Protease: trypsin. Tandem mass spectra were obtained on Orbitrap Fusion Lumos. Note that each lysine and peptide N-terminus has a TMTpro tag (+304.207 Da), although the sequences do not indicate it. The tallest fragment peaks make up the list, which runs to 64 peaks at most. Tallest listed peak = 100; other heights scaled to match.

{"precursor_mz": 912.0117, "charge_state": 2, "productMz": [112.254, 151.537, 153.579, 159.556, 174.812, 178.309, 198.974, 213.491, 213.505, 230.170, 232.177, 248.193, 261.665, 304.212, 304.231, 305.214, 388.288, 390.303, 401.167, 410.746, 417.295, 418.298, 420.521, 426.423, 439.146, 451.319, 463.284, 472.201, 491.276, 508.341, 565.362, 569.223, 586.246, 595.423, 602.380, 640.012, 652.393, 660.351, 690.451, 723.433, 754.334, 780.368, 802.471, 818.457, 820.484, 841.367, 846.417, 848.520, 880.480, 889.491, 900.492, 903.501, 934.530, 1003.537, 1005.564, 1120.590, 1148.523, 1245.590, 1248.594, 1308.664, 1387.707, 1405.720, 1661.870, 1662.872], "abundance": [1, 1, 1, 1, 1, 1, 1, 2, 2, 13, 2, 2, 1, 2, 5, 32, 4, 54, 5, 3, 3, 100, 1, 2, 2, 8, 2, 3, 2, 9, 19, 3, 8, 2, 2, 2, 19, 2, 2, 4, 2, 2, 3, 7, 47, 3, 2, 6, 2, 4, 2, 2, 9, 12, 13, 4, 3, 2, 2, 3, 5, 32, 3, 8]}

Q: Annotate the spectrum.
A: y1 +K 451.319, y2 +G 508.341, y3 +G 565.362, y4 +S 652.393, y5 +A 723.433, y6 +P 820.484, y6²⁺ 410.746, y7 +N 934.530, y8 +A 1005.564, y9 +D 1120.590, y11 +ST 1308.664, y12 +P 1405.720, b1 +I 418.298, b3 +PS 602.380, b5 +TD 818.457, b6 +A 889.491, b7 +N 1003.537, y6-H2O 802.471, y12-H2O 1387.707, a1 390.303, p-NH3²⁺ 903.501, int(PSTD) 401.167, int(PSTDA) 472.201, int(PSTDAN) 586.246, whole tag 305.214

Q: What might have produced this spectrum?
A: {"IPSTDANPASGGK": "high, 99%"}

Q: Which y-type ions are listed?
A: y1, y2, y3, y4, y5, y6, y7, y8, y9, y11 and y12.

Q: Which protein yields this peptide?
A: Ras-related protein Rab-22A (Rab22a, P35285), residues 166 to 178.